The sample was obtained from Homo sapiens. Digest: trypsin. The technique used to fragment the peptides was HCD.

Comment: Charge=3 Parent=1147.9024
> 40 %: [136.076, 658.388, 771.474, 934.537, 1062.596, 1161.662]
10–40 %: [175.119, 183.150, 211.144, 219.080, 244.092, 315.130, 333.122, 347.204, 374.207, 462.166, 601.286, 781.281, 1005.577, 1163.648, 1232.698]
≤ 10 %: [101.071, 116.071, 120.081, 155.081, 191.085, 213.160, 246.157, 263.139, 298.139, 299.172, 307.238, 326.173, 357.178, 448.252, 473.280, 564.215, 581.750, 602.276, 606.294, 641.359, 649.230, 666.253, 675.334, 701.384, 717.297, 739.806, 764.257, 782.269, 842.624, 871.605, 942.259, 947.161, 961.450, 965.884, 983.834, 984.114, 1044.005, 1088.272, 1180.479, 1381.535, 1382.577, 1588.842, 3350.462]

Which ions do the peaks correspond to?
y10 = 1062.596, y6 = 658.388, y8 = 934.537, y7 = 771.474, y11 = 1161.662, imm. Y = 136.076, y9 = 1005.577, int(NE) = 244.092, int(PL) = 211.144, b7 = 781.281, y1 = 175.119, int(PL-CO) = 183.150, b2 = 219.080, int(PLY) = 374.207, b3 = 333.122, y3 = 347.204, int(PSTLSD) = 601.286, y12 = 1232.698, b4 = 462.166, int(ANE) = 315.130, int(LDQ) = 357.178, int(PLYV) = 473.280, y4 = 448.252, int(QAV) = 299.172, y2 = 246.157, b6 = 666.253, b7-NH3 = 764.257, b6-NH3 = 649.230, y6-NH3 = 641.359, b2-CH4SO = 155.081, int(YV) = 263.139, int(VL) = 213.160, a2 = 191.085, int(PLYVLD) = 701.384, imm. Q = 101.071, imm. F = 120.081, int(DPL) = 326.173

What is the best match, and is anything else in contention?
M[Oxidation]ANEGFDPSTLSDPLYVLDQAVGAYLPLTTAR
Confidence in the match: 99%

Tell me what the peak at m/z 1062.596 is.
At m/z 1062.596 the ion is y10, which denotes the last 10 residues (GAYLPLTTAR), charge 1+.

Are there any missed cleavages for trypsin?
No.

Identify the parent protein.
Long-chain fatty acid transport protein 3 (SLC27A3, Q5K4L6), residues 641 to 672.